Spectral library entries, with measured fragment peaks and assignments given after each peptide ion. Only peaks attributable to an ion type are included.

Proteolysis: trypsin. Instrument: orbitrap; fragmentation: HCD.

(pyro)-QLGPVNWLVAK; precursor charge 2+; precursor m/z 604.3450
829.485   31 = y7
730.423   77 = y6
616.380   33 = y5
478.263   11 = b5
463.780   30 = y8++
450.270   32 = a5
430.302   12 = y4
414.215   14 = internal NWL
368.191   11 = internal GPVN
317.218   40 = y3
301.129   29 = internal NW
225.124   17 = b2
218.149   100 = y2
200.139   15 = y2-H2O
197.128   41 = a2
155.081   71 = internal GP
147.113   71 = y1
130.086   11 = y1-NH3
129.102   46 = y1-H2O
127.087   19 = internal GP-CO
Probability correct: 99%

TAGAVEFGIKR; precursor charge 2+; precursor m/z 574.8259
976.552   73 = y9
848.499   46 = y7
749.429   74 = y6
620.386   42 = y5
524.300   16 = y10++
488.780   11 = y9++
473.320   23 = y4
357.176   10 = internal GAVE
301.150   30 = b4
273.155   20 = a4
230.113   55 = b3
228.134   8 = internal GAV
200.102   11 = internal AGA
175.118   49 = y1
173.092   67 = b2
145.097   100 = a2
120.081   50 = Imm-F
102.055   53 = Imm-E
Probability correct: 99%

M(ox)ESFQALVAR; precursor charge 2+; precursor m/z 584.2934
1020.551   20 = y9
891.503   100 = y8
873.487   15 = y8-H2O
804.477   64 = y7
657.399   66 = y6
552.299   16 = precursor-CH4SO++
529.347   68 = y5
458.309   21 = y4
364.118   15 = b3
277.085   47 = b2
259.075   19 = b2-H2O
249.091   32 = a2
246.156   35 = y2
217.082   18 = internal ES
175.120   30 = y1
120.081   64 = Imm-F
Probability correct: 99%

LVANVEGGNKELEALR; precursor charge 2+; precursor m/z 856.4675
1314.693   24 = y12
1215.620   100 = y11
1086.593   59 = y10
1029.553   13 = y9
847.963   23 = precursor-NH3++
750.392   91 = y14++
730.406   21 = y6
714.873   25 = y13++
398.239   28 = b4
359.239   17 = y3
213.160   36 = b2
186.088   25 = internal AN
185.165   48 = a2
175.119   27 = y1
Probability correct: 99%

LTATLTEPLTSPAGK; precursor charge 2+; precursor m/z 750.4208
1285.700   17 = y13
1214.660   21 = y12
1113.604   29 = y11
1000.533   91 = y10
899.489   21 = y9
770.439   100 = y8
741.426   10 = precursor-H2O++
560.303   11 = y6
459.257   20 = y5
387.225   18 = b4
372.224   36 = y4
369.214   36 = b4-H2O
274.140   13 = internal TAT
268.166   32 = b3-H2O
256.132   10 = internal SPA
226.119   9 = internal PAG
215.140   29 = b2
204.134   14 = y2
197.129   43 = b2-H2O
187.145   28 = a2
173.092   8 = internal TA
169.097   19 = internal PA
147.112   21 = y1
130.086   9 = y1-NH3
129.102   41 = y1-H2O
Probability correct: 99%